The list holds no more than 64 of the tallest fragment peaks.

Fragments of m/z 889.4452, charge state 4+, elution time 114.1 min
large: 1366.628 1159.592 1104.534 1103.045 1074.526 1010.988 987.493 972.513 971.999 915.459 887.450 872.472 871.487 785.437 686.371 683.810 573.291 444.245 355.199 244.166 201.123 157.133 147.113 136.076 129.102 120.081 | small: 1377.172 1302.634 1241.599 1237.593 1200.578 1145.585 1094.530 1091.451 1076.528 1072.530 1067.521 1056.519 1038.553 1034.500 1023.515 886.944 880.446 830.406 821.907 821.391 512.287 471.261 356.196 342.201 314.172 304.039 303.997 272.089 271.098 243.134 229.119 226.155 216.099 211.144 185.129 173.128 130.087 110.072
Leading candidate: AISQATQKDEVSYTHIGIFDLYSDSVLEAEPK, 99%
PTMs: none; Chemical formula: C158H244N38O55; Calculated mass: 3553.7464 Da; Precursor mass error: +1.5 ppm; Intensity explained: 77%; Bonds covered: 19 of 31; Measured neutral mass: 3553.752 Da
Peaks accounted for: immonium H = 110.07; immonium F = 120.08; y1-H2O = 129.10; y1-NH3 = 130.09; immonium Y = 136.08; y1 = 147.11; a2 = 157.13; int IS-CO = 173.13; b2 = 185.13; int IS = 201.12; int SQ = 216.10; y2-H2O = 226.16; int EV = 229.12; int LE = 243.13; y2 = 244.17; int LEA = 314.17; int VLE = 342.20; y3-H2O = 355.20; y4 = 444.25; b5 = 471.26; y5 = 573.29; y6 = 686.37; y7 = 785.44; b15-H2O^2 = 821.39; b15^2 = 830.41; y8 = 872.47; b16^2 = 886.94; b16^2 iso1 = 887.45; b17^2 = 915.46; b18^2 = 972.00; y9 = 987.49; y10-H2O = 1056.52; y19^2 = 1067.52; b10 = 1072.53; y10 = 1074.53; b20-NH3^2 = 1094.53; b20^2 = 1103.05; b30^3 = 1104.53; b21^2 = 1159.59; y11 = 1237.59; b12-NH3 = 1241.60; b25-NH3^2 = 1377.17

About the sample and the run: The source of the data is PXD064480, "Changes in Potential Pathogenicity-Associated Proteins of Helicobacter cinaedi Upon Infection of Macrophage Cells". The sample analysed here came from Helicobacter cinaedi CCUG 18818 = ATCC BAA-847. Sample conditions: strain: ATCC BAA-847. The digest was prepared with trypsin. Source instrument: Q Exactive HF.